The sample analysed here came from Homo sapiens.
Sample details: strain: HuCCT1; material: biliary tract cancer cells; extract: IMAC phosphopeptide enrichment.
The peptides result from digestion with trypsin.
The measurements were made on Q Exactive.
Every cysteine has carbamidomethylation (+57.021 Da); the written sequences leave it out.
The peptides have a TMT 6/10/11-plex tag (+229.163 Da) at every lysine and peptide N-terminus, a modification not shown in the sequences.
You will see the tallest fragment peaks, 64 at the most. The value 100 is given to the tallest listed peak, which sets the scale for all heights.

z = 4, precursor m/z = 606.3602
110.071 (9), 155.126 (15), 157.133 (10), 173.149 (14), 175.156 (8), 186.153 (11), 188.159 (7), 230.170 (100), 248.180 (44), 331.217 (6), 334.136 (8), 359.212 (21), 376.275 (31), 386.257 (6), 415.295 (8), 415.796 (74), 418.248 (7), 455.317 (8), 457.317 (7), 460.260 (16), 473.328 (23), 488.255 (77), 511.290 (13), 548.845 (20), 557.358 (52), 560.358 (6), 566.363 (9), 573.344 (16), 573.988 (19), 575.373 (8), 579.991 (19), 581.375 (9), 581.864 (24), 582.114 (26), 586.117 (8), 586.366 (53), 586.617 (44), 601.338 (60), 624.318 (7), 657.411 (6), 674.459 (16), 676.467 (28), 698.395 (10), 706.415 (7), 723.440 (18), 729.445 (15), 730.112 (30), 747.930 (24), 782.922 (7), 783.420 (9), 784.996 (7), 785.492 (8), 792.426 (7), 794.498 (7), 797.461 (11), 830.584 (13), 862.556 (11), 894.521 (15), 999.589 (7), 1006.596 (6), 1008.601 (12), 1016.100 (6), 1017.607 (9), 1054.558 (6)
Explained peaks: 230.170 tag ion | 331.217 a(1)+ | 359.212 b(1)+ | 376.275 y(1)+ | 415.796 y(3)++ | 457.317 y(4)-H3PO4++ | 460.260 a(2)+ | 488.255 b(2)+ | 573.344 a(3)+ | 581.864 precursor-H3PO4++++ | 582.114 precursor-H3PO4++++ M+1 | 601.338 b(3)+ | 698.395 b(4)+ | 706.415 b(8)++ | 747.930 b(9)-H3PO4++ | 797.461 b(5)+ | 830.584 y(3)+ | 862.556 y(9)-H3PO4++ | 1054.558 b(7)+
ID: EEIPVQEKT[+79.9663]PKK
How sure: 0.98
Modified residues: phosphorylation on T9 | Error: +2.5 ppm | Explained intensity: 45% | Cleavages seen: 9 of 11 | Measured neutral mass: 2421.412 Da | Order taken from the database: Q6-E7, P10-K11